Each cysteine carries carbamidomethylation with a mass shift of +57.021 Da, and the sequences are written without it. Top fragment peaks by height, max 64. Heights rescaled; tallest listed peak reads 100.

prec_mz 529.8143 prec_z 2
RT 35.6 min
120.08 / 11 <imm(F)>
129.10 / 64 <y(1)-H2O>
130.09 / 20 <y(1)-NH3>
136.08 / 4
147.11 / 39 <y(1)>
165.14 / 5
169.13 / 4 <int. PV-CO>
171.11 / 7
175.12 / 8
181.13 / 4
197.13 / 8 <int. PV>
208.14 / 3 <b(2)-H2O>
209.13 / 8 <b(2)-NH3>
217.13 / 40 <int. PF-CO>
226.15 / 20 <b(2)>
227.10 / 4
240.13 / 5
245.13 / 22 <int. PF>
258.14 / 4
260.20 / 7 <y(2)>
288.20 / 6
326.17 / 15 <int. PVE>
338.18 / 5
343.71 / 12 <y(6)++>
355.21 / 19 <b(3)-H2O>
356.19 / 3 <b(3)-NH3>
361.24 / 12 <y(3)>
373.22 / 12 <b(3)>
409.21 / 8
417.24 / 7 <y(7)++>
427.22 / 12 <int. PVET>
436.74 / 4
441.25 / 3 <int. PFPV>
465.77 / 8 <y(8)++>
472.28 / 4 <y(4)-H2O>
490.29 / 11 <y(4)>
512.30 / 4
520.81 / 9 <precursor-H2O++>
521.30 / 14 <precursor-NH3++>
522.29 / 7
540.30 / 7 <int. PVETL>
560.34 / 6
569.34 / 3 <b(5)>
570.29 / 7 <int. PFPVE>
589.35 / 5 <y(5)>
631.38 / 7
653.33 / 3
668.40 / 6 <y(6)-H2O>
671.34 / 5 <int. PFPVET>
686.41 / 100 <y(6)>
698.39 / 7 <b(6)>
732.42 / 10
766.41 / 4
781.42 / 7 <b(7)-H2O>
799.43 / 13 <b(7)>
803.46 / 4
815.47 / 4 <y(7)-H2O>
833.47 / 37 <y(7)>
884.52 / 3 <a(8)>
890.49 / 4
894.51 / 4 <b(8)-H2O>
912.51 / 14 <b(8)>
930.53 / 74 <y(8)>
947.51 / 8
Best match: KPFPVETLK
Confidence: 99%
Chemical formula: C51H83N11O13; Precursor error: -3.0 ppm; Cleavages seen: 8 of 8; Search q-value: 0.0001; Order not shown by the fragments: none
Probable second peptide in the scan: LGSATASINVK, 2+, precursor 530.80. Ions: 171.11 [b(2)] | 258.14 [b(3)] | 560.34 [y(5)] | 631.38 [y(6)] | 732.42 [y(7)] | 803.46 [y(8)] | 890.49 [y(9)] | 947.51 [y(10)]

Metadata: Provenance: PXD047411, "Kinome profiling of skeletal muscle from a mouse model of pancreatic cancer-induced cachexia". Origin (species): Mus musculus. Conditions of this sample: strain: C57BL/6J; material: quadriceps muscle; extract: multiplexed kinase inhibitor bead enrichment. The enzyme used for digestion was trypsin. Recorded with HCD fragmentation (instrument: Q Exactive HF).